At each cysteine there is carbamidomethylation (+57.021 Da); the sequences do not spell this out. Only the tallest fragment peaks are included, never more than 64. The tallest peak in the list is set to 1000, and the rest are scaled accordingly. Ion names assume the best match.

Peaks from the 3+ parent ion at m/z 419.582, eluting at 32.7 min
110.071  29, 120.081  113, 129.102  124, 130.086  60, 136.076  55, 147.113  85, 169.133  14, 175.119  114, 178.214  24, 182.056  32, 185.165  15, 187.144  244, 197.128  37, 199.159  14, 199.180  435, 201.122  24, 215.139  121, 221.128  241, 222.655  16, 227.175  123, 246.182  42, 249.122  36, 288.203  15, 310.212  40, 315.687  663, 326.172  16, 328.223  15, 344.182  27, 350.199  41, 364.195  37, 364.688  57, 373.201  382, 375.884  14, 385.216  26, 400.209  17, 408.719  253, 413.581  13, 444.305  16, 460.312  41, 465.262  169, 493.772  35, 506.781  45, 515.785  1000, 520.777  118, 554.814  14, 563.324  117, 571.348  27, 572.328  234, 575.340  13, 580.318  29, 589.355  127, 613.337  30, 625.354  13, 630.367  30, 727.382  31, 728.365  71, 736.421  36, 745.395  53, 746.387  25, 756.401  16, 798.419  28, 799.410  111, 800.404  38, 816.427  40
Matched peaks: y1 +R (175.12), y2 +I (288.20), y3 +R (444.31), y3++ (222.66), y5 +GE (630.37), y5++ (315.69), y6 +N[+0.9840] (745.40), y6++ (373.20), y7 +A (816.43), y7++ (408.72), y8++ +L (465.26), y9++ +T (515.79), y10++ +L (572.33), b2 +LL (227.18), b3 +T (328.22), y5-NH3 (613.34), y6-H2O (727.38), y6-NH3 (728.37), y6-H2O++ (364.20), y6-NH3++ (364.69), y7-H2O (798.42), y7-NH3 (799.41), y7-NH3++ (400.21), y9-H2O++ (506.78), y10-H2O++ (563.32), b3-H2O (310.21), a2 (199.18), parent-H2O+++ (413.58), int(LT-CO) (187.14), int(LT-H2O) (197.13), int(LT) (215.14)
Candidate: LLTLAN[+0.9840]GERIR 99%
Formula: C54H97N17O17; Explained intensity: 74%; Cleavages seen: 9 of 10; Residues the ladder does not order: G7-E8

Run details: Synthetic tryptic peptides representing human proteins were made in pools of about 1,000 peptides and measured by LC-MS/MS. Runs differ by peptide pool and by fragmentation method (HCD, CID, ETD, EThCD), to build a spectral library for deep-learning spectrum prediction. Experimental condition: run type: standard; material: synthetic tryptic peptide pool. The measurements used Orbitrap Fusion ETD as the mass spectrometer and HCD for fragmentation. These are synthetic peptides, not a digest.